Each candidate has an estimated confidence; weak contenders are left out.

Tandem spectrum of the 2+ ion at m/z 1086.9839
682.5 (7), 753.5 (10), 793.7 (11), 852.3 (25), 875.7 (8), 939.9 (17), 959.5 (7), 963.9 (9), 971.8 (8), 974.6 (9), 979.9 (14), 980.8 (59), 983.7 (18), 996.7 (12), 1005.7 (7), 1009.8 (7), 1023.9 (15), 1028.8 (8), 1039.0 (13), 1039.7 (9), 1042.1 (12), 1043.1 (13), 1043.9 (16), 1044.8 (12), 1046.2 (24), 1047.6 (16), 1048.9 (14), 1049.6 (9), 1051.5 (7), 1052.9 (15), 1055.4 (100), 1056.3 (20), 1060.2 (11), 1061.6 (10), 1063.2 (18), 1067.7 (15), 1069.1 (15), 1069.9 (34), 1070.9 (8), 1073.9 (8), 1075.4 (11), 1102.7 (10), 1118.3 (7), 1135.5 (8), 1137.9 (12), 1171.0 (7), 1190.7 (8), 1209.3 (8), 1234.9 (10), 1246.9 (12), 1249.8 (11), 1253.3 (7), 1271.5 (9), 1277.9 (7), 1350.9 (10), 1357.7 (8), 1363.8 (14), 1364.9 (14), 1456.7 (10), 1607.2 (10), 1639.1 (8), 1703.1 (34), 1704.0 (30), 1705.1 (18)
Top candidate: SPATNPELNM[Oxidation]YWADATM[Oxidation]TK (90%)
Modified residues: oxidation on M10 and oxidation on M17
Chemical formula: C93H141N23O33S2
Monoisotopic mass: 2171.9504 Da
Share of listed intensity explained: 22%
Cleavages seen: 8 of 18
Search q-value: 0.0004
Neutral mass: 2171.953 Da
Order not shown by the fragments: P2-A3, T4-N5, P6-L8, A13-K19
Matched peaks: y(7) = 753.5, y(8) +W = 939.9, y(9) +Y = 1102.7, y(10) +M[Oxidation] = 1249.8, y(11) +N = 1363.8, y(14) +PEL = 1703.1, y(14)(2+) = 852.3, y(16)(2+) +TN = 959.5, y(18)(2+) +PA = 1043.9, b(11) = 1234.9, b(8)-NH3 = 793.7, y(11) M+1 = 1364.9, y(14) M+1 = 1704.0

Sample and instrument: Species sampled: Selaginella moellendorffii. Sample details: run type: fraction series; material: green tissue; extract: native protein extract, size exclusion chromatography; fraction: SEC fraction 06. enzyme=trypsin. Data were collected on Orbitrap Fusion Lumos. The fragment scans are low resolution (about ±0.5 m/z).